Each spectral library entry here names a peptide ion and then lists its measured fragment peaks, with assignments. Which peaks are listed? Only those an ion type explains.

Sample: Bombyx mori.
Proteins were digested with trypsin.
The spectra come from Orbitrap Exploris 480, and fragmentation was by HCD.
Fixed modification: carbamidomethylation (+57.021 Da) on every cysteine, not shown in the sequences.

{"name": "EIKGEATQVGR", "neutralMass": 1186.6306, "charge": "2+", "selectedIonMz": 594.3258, "mz": [158.09,175.12,186.13,215.14,225.13,232.14,242.19,243.13,315.17,331.21,386.21,410.24,428.25,459.27,464.26,464.75,473.26,529.81,560.32,585.32,631.36,760.40,799.41,817.42,945.52], "i": [25,109,26,333,30,78,40,30,24,45,22,49,25,55,30,48,406,42,123,203,264,151,32,999,274], "assignment": ["y(1)-NH3+","y(1)+","KG internal","a(2)+","b(2)-H2O+","y(2)+","IK internal","b(2)+","KGE internal","y(3)+","KGEA internal","b(4)-H2O+","b(4)+","y(4)+","y(9)-H2O++","y(9)-NH3++","y(9)++","y(10)++","y(5)+","parent-H2O++","y(6)+","y(7)+","y(8)-H2O+","y(8)+","y(9)+"]}
Chance of being right: 99%

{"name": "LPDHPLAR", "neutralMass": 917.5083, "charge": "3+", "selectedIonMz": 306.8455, "mz": [110.07,112.09,158.09,175.12,183.15,185.09,193.13,211.14,213.09,225.10,228.65,229.13,246.16,253.09,297.18,350.15,354.70,359.24,394.22,403.22,439.27,456.30,593.36,708.38], "i": [878,63,77,541,78,92,65,55,59,62,136,41,81,192,167,150,41,126,80,63,89,999,214,122], "assignment": ["Imm-H","Imm-R-NH3","y(1)-NH3+","y(1)+","a(2)+","PD-CO internal","b(2)-H2O+","b(2)+","PD internal","DH-CO internal","y(4)++","y(2)-NH3+","y(2)+","DH internal","y(5)++","PDH internal","y(6)++","y(3)+","y(7)-H2O++","y(7)++","y(4)-NH3+","y(4)+","y(5)+","y(6)+"]}
Chance of being right: 99%

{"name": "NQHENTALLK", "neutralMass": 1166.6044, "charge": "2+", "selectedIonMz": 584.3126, "mz": [129.10,130.09,147.11,226.08,242.19,243.11,249.10,260.20,267.11,362.16,363.15,373.28,380.17,398.17,400.22,444.32,463.26,509.21,518.29,575.80,623.26,659.41,706.30,724.30,777.34,778.32,788.46,795.34,880.44,891.40,908.43,925.52], "i": [855,587,999,211,87,142,100,542,104,133,89,114,200,95,59,54,374,130,61,114,68,164,60,137,181,170,405,386,69,160,281,394], "assignment": ["y(1)-H2O+","y(1)-NH3+","y(1)+","b(2)-NH3+","y(2)-H2O+","b(2)+","HE-H2O internal","y(2)+","HE internal","b(3)-H2O+","b(3)-NH3+","y(3)+","b(3)+","b(7)++","NTAL internal","y(4)+","y(8)++","b(4)+","y(9)-H2O++","parent-NH3++","b(5)+","y(6)+","b(6)-H2O+","b(6)+","b(7)-H2O+","b(7)-NH3+","y(7)+","b(7)+","a(8)+","b(8)-NH3+","b(8)+","y(8)+"]}
Chance of being right: 99%

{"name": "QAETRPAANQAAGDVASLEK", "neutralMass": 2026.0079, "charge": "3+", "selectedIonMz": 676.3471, "mz": [172.11,182.09,183.08,200.10,240.14,243.11,244.09,258.15,276.16,312.12,354.18,389.24,461.23,461.73,476.28,525.26,534.27,547.31,560.78,561.28,569.27,596.30,646.38,670.35,682.33,731.86,737.36,761.41,808.40,811.39,818.43,825.43,889.47,914.47,921.46,922.45,939.47,960.51,1050.51], "i": [389,217,204,230,156,143,142,379,289,108,107,240,197,195,421,547,105,356,228,266,455,157,340,205,403,115,380,152,575,134,910,161,999,189,106,542,317,471,227], "assignment": ["a(2)+","b(2)-H2O+","b(2)-NH3+","b(2)+","PAA internal","NQ internal","AGD internal","y(2)-H2O+","y(2)+","b(3)-NH3+","PAAN internal","y(3)+","b(9)-H2O++","b(9)-NH3++","y(4)+","b(10)-H2O++","b(10)++","y(5)+","b(11)-H2O++","b(11)-NH3++","b(5)-NH3+","b(12)-H2O++","y(6)+","parent-H2O+++","b(14)-H2O++","b(15)-H2O++","b(7)-NH3+","y(7)+","b(8)-NH3+","b(17)-NH3++","y(8)+","b(8)+","y(9)+","y(18)++","b(9)-H2O+","b(9)-NH3+","b(9)+","y(10)+","b(10)-NH3+"]}
Chance of being right: 99%